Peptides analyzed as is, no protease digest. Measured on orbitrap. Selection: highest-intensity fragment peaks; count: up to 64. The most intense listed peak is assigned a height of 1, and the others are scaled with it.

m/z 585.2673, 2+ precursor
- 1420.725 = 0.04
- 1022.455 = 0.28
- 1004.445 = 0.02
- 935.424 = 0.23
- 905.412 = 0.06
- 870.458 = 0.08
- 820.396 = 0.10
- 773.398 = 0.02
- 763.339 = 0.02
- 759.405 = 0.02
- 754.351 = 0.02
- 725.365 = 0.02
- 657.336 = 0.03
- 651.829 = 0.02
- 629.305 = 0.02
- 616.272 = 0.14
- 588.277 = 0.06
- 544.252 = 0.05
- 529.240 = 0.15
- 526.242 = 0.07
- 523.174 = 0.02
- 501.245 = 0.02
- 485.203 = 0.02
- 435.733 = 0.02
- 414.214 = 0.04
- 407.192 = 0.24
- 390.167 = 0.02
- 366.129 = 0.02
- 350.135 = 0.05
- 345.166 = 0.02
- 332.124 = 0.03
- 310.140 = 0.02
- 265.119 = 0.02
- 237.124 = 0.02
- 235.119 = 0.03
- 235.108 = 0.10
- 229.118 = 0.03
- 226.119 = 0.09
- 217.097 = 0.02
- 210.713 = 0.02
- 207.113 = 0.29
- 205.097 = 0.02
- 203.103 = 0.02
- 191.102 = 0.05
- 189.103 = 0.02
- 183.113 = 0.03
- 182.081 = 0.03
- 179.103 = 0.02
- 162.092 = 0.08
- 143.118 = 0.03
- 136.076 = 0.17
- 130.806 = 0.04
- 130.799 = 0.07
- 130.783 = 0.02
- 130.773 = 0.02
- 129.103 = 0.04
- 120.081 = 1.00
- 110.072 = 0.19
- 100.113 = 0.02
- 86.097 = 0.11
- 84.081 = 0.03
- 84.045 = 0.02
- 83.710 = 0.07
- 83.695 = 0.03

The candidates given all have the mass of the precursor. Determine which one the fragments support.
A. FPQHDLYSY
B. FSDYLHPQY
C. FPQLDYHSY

B fits best.

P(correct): 99%
Identified fragments: [(182.081, "y1 +Y"), (310.140, "y2 +Q"), (407.192, "y3 +P"), (544.252, "y4 +H"), (657.336, "y5 +L"), (820.396, "y6 +Y"), (935.424, "y7 +D"), (1022.455, "y8 +S"), (235.108, "b2 +FS"), (350.135, "b3 +D"), (763.339, "b6 +YLH"), (390.167, "y3-NH3"), (526.242, "y4-H2O"), (1004.445, "y8-H2O"), (217.097, "b2-H2O"), (332.124, "b3-H2O"), (207.113, "a2"), (226.119, "int(PQ)"), (235.119, "int(HP)"), (366.129, "int(SDY)"), (414.214, "int(YLH)"), (529.240, "int(DYLH)"), (84.045, "immonium Q-NH3"), (86.097, "immonium L/I"), (110.072, "immonium H"), (120.081, "immonium F"), (136.076, "immonium Y")]